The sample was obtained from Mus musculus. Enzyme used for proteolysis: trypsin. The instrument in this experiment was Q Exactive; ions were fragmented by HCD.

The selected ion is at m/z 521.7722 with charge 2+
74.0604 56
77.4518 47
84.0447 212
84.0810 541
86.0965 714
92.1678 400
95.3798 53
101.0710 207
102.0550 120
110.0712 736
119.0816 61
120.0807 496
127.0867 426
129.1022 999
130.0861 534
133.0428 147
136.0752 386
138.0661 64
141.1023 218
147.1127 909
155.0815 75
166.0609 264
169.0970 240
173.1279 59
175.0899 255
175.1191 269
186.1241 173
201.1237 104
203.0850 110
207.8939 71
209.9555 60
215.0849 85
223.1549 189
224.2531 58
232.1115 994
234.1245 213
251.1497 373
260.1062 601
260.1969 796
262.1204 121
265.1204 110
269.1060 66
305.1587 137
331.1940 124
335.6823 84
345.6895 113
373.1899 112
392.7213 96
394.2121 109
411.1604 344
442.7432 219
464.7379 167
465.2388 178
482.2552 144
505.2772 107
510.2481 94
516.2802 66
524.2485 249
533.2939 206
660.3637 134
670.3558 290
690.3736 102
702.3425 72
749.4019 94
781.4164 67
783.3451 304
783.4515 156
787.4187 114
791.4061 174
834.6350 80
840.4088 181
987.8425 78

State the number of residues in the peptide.
9 residues long.

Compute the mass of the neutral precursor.
First m/z − 1.00728, then × 2: 1041.530 Da.

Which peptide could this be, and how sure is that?
C[Carbamidomethyl]VIHGTDLK
Conf.: 95%

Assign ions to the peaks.
129.1022 -> y1-H2O, 232.1115 -> a2, 147.1127 -> y1, 260.1969 -> y2, 110.0712 -> imm(H), 86.0965 -> imm(L/I), 260.1062 -> b2, 84.0810 -> imm(K-NH3), 130.0861 -> y1-NH3, 411.1604 -> int(HGTD), 783.3451 -> b7, 670.3558 -> y6, 533.2939 -> y5, 133.0428 -> a1, 482.2552 -> a4, 373.1899 -> b3, 510.2481 -> b4, 335.6823 -> y6²⁺, 74.0604 -> imm(T)

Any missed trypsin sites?
The peptide contains none.

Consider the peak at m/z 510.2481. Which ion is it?
m/z 510.2481: b4, the first 4 residues (CVIH), charge 1+.